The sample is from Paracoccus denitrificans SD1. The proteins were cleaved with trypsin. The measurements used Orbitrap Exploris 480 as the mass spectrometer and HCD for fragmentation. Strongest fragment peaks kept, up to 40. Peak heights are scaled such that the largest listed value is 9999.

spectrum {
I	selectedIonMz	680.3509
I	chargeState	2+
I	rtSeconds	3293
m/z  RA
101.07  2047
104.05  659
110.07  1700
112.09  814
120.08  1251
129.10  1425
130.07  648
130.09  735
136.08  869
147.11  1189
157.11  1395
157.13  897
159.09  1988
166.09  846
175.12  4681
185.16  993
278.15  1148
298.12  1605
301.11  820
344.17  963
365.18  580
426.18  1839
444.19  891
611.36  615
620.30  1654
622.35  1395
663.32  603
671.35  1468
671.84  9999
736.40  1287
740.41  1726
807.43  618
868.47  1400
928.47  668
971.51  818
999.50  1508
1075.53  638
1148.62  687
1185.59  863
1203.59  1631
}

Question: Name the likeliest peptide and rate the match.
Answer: RQNVLEQMWR
Assignment confidence: 0.99

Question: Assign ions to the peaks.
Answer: imm. Q at 101.07, imm. M at 104.05, imm. R-NH3 at 112.09, y1-H2O at 157.11, imm. W at 159.09, y1 at 175.12, y2-NH3 at 344.17, b5 at 611.36, y4 at 620.30, p-H2O^2 at 671.35, p-NH3^2 at 671.84, b6 at 740.41, b7 at 868.47, a8 at 971.51, b8 at 999.50, y8 at 1075.53, b9 at 1185.59, y9 at 1203.59

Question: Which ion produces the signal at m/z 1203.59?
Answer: The ion y9 accounts for m/z 1203.59: the last 9 residues (QNVLEQMWR), charge 1+.

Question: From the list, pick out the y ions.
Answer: y1, y4, y8 and y9.